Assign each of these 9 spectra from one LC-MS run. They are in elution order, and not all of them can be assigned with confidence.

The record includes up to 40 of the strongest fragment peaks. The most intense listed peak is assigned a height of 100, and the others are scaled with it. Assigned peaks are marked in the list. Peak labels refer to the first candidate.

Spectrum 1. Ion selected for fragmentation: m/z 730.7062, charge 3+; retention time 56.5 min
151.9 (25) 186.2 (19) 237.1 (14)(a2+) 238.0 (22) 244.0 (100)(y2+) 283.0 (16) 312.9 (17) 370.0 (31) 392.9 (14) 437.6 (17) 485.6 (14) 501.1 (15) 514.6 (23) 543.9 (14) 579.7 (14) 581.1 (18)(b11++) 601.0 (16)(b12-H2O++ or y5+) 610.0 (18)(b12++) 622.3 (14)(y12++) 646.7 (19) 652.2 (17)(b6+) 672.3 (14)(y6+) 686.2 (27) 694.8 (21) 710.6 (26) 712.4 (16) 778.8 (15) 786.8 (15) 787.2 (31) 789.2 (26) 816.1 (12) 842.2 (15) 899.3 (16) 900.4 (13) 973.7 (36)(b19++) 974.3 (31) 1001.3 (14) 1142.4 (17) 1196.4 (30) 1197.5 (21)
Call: TYGDSKVPVVDGTQAANKDPK, very likely, 90%

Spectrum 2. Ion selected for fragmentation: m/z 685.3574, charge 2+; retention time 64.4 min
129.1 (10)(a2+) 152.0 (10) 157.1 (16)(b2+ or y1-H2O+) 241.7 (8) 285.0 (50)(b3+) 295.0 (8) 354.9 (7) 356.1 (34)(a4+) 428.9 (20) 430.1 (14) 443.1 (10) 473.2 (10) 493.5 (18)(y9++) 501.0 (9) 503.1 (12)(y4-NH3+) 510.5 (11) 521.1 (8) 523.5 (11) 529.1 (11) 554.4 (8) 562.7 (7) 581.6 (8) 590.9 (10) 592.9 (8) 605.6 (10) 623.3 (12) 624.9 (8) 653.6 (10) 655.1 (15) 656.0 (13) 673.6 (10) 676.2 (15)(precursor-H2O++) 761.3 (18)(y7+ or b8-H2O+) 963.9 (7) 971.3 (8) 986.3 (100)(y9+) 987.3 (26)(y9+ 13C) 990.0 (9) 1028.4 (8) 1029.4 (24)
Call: VGQVPQLGADETR, very likely, 90%

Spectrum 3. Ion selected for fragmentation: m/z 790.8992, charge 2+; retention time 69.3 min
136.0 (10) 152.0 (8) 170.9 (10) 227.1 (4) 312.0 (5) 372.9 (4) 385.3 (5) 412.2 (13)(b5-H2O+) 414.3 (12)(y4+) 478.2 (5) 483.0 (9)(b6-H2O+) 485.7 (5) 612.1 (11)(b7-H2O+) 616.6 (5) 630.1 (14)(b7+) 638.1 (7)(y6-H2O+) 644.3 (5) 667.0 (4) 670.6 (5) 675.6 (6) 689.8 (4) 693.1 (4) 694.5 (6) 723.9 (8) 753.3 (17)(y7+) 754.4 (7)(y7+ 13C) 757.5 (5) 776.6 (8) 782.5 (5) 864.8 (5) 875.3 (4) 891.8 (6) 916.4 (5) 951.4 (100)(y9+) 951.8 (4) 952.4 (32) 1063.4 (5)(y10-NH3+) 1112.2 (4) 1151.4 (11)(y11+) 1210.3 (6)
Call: AGATEAEPTPELPARA, very likely, 90%

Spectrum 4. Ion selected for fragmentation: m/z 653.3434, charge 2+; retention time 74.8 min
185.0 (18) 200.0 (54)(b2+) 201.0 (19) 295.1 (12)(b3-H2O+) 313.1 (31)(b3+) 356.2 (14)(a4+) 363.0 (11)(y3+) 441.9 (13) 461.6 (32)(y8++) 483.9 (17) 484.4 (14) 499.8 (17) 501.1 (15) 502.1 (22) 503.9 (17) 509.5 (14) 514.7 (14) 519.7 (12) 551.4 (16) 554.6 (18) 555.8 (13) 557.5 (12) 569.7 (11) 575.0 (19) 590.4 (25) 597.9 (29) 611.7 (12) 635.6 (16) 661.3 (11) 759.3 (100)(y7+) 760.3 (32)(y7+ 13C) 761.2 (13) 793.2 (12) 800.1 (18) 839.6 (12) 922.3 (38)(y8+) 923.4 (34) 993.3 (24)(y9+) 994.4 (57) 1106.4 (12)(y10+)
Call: AQIAYPLADSTR, toss-up, 45%; AQLAYPLADSTR, toss-up, 45%
The sequence fits with Ile and with Leu.

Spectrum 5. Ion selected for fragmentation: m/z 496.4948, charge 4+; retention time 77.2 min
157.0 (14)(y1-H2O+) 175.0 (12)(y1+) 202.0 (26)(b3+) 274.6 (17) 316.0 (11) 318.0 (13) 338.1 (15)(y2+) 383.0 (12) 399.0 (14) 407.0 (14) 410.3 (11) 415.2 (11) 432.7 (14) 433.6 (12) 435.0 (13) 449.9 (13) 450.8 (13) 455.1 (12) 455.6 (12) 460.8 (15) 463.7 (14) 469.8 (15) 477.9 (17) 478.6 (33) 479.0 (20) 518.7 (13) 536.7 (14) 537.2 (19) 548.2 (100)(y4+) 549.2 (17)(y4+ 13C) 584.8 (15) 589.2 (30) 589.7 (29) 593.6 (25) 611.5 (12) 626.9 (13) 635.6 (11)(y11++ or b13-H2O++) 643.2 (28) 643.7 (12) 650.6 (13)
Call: SGGFHKVGFEGGQM(ox)PLYR, very likely, 90%

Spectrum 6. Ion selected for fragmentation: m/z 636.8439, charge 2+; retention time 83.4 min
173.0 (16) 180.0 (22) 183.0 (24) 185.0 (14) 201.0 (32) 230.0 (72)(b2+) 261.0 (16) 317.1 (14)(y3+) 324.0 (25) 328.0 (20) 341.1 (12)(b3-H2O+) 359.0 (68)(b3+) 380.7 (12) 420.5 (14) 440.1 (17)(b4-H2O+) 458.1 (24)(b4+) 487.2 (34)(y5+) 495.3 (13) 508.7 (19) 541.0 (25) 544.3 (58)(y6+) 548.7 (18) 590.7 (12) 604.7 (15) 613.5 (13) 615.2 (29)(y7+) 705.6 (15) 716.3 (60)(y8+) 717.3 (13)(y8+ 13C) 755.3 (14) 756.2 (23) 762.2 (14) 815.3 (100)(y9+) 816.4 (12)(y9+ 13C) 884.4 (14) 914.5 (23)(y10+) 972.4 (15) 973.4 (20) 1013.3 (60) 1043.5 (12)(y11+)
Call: NDEVVTAGGILGK, near certain, 99%

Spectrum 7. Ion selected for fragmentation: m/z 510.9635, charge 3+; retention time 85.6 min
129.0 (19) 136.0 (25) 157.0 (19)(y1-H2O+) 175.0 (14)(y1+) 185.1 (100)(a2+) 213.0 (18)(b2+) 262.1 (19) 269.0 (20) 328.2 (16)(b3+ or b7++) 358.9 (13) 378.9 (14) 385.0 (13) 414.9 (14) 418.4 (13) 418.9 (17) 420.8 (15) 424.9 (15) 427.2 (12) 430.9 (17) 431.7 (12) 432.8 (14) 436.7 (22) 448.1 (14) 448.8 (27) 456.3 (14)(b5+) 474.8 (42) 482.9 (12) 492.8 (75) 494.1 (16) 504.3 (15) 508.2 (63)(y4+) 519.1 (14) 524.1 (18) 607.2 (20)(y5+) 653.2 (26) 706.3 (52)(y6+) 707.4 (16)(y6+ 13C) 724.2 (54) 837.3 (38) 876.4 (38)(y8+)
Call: VLDAGAQGIVVPHVR, near certain, 99%

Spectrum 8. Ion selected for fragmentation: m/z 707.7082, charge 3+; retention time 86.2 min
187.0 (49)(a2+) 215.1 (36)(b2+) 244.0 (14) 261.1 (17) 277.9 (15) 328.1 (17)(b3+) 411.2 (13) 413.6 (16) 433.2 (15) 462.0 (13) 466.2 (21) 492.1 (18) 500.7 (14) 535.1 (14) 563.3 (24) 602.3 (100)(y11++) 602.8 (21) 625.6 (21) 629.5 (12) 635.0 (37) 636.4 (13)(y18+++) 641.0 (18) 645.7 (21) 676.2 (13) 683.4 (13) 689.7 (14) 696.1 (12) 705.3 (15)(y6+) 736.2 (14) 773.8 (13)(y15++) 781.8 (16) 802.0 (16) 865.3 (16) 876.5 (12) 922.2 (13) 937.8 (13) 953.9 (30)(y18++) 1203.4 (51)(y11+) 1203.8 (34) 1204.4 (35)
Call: TLLM(ox)TADGVPSNSIKVTTEK, very likely, 90%

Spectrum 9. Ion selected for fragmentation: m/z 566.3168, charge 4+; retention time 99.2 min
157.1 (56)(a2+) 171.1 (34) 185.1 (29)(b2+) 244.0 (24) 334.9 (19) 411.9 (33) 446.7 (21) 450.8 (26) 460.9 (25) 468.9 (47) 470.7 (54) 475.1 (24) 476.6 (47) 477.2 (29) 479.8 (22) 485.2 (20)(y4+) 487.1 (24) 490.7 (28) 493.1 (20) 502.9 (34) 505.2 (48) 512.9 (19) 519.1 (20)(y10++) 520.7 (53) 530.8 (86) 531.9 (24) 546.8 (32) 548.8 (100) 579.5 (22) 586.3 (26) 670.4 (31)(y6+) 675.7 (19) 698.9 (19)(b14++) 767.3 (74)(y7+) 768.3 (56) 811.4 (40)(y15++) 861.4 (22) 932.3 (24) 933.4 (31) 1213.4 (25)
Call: ALGADDVIDRAELGVPGKPLQK, very likely, 90%

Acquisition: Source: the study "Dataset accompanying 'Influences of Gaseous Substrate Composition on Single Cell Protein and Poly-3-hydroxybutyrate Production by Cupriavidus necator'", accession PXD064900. The origin of the sample is Cupriavidus necator H16. Cupriavidus necator was grown in bioreactors on different H2:CO2 gas ratios (1:1, 3:1, 8:1) to study single cell protein and PHB production. Cell pellets were sampled on days 0, 1 and 7 for label-free proteomics to compare protein expression across gas ratios and time. Cell lysis and trypsin digestion by pressure cycling; nanoLC 240 min on Ultimate 3000 with Orbitrap Fusion Lumos, data-dependent OT-IT acquisition; label-free quantification in Proteome Discoverer. Recorded for this sample: strain: H16 (ATCC 17699); material: cell pellet; medium: defined minimal medium DSM 55 modified. Digestion protease: trypsin. The instrument used was Orbitrap Fusion Lumos. Low-resolution MS/MS; allow 0.5 m/z on fragment masses.